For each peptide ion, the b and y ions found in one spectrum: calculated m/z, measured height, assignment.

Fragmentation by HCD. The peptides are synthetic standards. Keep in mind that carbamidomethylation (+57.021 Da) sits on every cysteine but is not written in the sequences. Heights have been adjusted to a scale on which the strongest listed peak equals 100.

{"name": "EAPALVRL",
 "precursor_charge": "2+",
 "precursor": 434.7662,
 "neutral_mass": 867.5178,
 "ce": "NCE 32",
 "data": [[571.393,100,"y5"],[334.726,79,"y6++"],[500.355,62,"y4"],[668.445,57,"y6"],[387.271,29,"y3"],[288.203,9,"y2"],[201.087,5,"b2"],[132.102,3,"y1"],[370.245,2,"y7++"]]}

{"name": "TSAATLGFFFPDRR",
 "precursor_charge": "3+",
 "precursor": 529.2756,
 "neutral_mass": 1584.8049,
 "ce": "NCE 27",
 "data": [[699.370,100,"y12++"],[663.851,54,"y11++"],[628.333,37,"y10++"],[742.886,27,"y13++"],[189.087,18,"b2"],[521.267,18,"y8++"],[577.809,15,"y9++"],[331.220,14,"y2"],[260.124,6,"b3"],[690.368,6,"y5"],[166.114,3,"y2++"],[175.119,2,"y1"],[331.161,2,"b4"],[492.756,2,"y7++"],[419.222,1,"y6++"],[543.300,1,"y4"]]}

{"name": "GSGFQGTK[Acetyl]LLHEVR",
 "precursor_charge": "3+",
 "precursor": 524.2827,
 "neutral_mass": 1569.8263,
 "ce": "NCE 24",
 "data": [[547.819,100,"y9++"],[611.849,65,"y10++"],[713.894,49,"y12++"],[685.383,17,"y11++"],[519.309,9,"y8++"],[145.061,7,"b2"],[540.289,6,"y4"],[349.151,5,"b4"],[468.785,5,"y7++"],[274.187,4,"y2"],[653.373,4,"y5"],[403.230,3,"y3"],[477.209,3,"b5"],[766.457,3,"y6"],[202.082,2,"b3"],[175.119,1,"y1"],[270.648,1,"y4++"],[327.190,1,"y5++"],[383.732,1,"y6++"],[1094.632,1,"y9"]]}

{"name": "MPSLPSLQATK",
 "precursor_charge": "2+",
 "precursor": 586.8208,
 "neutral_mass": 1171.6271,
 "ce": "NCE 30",
 "data": [[744.425,100,"y7"],[521.301,51,"y10++"],[944.541,30,"y9"],[1041.594,23,"y10"],[316.133,14,"b3"],[857.509,11,"y8"],[372.716,10,"y7++"],[229.101,9,"b2"],[429.217,8,"b4"],[147.113,7,"y1"],[647.372,5,"y6"],[447.256,4,"y4"],[319.198,3,"y3"],[248.160,2,"y2"],[560.340,2,"y5"],[925.481,2,"b9"]]}

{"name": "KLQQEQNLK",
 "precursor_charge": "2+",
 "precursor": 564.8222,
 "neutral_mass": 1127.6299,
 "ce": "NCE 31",
 "data": [[887.458,100,"y7"],[1000.542,92,"y8"],[147.113,65,"y1"],[869.448,65,"b7"],[759.400,42,"y6"],[982.532,35,"b8"],[435.227,27,"b7++"],[242.186,23,"b2"],[631.341,23,"y5"],[502.298,19,"y4"],[627.346,19,"b5"],[755.405,19,"b6"],[260.197,15,"y2"],[370.245,15,"b3"],[374.240,15,"y3"]]}

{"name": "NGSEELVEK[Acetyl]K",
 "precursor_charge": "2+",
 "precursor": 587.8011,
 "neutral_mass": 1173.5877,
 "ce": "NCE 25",
 "data": [[545.329,100,"y4"],[916.499,83,"y7"],[446.261,82,"y3"],[658.413,77,"y5"],[787.456,76,"y6"],[1003.531,56,"y8"],[172.072,47,"b2"],[317.218,41,"y2"],[147.113,27,"y1"],[259.104,22,"b3"],[630.273,19,"b6"],[1060.552,19,"y9"],[517.189,17,"b5"],[729.341,14,"b7"],[388.146,13,"b4"],[530.780,13,"y9++"],[502.269,11,"y8++"],[1028.490,9,"b9"],[458.753,5,"y7++"],[858.384,4,"b8"]]}

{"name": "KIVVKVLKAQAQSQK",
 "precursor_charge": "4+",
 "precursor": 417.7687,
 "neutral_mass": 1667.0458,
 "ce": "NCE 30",
 "data": [[501.291,100,"y9++"],[550.825,63,"y10++"],[444.749,47,"y8++"],[513.991,42,"y14+++"],[614.872,32,"y11++"],[760.395,32,"y7"],[242.186,26,"b2"],[341.255,26,"b3"],[440.323,26,"b4"],[410.251,16,"y11+++"],[476.296,16,"y13+++"],[561.299,16,"y5"],[568.418,16,"b5"],[664.406,16,"y12++"],[888.490,16,"y8"],[367.552,11,"y10+++"],[443.273,11,"y12+++"],[689.358,11,"y6"],[147.113,5,"y1"],[362.203,5,"y3"],[369.925,5,"b10+++"]]}

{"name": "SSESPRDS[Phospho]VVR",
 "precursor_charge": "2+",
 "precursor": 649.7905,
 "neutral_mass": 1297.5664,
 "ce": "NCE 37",
 "data": [[175.119,100,"y1"],[759.327,29,"b7"],[175.071,22,"b2"],[373.256,17,"y3"],[304.114,14,"b3"],[274.187,12,"y2"]]}

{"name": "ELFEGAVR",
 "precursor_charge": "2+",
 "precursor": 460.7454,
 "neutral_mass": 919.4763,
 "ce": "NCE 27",
 "data": [[402.246,100,"y4"],[678.357,88,"y6"],[531.289,76,"y5"],[339.682,20,"y6++"],[243.134,19,"b2"],[175.119,10,"y1"],[274.187,9,"y2"],[345.224,6,"y3"],[791.441,3,"y7"],[390.202,2,"b3"]]}

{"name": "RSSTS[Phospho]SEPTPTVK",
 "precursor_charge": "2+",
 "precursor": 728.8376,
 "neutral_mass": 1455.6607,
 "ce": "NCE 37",
 "data": [[444.282,100,"y4"],[815.293,52,"b7"],[246.181,49,"y2"],[147.113,44,"y1"],[642.382,27,"y6"],[1013.394,15,"b9"],[347.229,13,"y3"],[545.329,5,"y5"],[244.140,4,"b2"],[507.200,4,"b9++"],[599.219,3,"b5"],[686.250,3,"b6"],[456.677,2,"b8++"],[858.457,2,"y8"],[1211.494,2,"b11"],[331.172,1,"b3"],[386.216,1,"y7++"],[555.727,1,"b10++"],[771.425,1,"y7"],[912.346,1,"b8"]]}